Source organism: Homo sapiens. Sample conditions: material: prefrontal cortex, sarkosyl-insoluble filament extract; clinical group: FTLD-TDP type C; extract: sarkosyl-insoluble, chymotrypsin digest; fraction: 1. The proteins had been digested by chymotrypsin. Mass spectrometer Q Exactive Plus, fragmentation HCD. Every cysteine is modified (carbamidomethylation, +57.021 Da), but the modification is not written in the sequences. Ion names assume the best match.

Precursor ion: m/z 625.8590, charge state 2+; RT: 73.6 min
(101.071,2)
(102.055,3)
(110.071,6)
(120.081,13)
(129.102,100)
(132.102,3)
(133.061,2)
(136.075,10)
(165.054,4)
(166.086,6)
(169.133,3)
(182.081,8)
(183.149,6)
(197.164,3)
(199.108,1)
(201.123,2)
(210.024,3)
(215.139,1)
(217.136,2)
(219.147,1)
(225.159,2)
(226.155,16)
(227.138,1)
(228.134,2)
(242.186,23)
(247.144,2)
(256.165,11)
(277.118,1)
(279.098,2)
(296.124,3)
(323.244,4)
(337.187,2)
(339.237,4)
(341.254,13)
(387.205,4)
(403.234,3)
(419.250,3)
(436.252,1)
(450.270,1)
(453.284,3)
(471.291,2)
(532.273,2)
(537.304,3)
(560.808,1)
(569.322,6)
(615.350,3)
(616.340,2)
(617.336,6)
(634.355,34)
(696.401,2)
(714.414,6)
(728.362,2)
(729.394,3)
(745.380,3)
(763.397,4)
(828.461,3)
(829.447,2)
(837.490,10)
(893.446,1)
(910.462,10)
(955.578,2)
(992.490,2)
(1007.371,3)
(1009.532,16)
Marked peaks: {"102.055": "immonium E", "120.081": "immonium F", "136.075": "immonium Y", "182.081": "y1", "219.147": "internal VF-CO", "225.159": "b2-NH3", "226.155": "internal PK", "228.134": "internal LN", "242.186": "b2", "247.144": "internal VF", "277.118": "internal FE", "279.098": "y2-NH3", "296.124": "y2", "323.244": "b3-H2O", "339.237": "internal PKL", "341.254": "b3", "453.284": "internal PKLN", "471.291": "b4-NH3", "537.304": "y4", "560.808": "y9-NH3++", "569.322": "y9++", "634.355": "y5", "696.401": "b6-H2O", "714.414": "b6", "745.380": "y6-H2O", "763.397": "y6", "893.446": "y7-NH3", "910.462": "y7", "1009.532": "y8"}
Candidates, best first:
1. LKVFEPKLNY	99%
Modifications: none
Elemental formula: C61H95N13O15
Theoretical neutral mass: 1249.7071 Da
Precursor mass error: -2.9 ppm
Matched intensity: 48%
Cleavages seen: 8 of 9
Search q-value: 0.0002
Protein: AP-2 complex subunit mu (AP2M1, Q96CW1)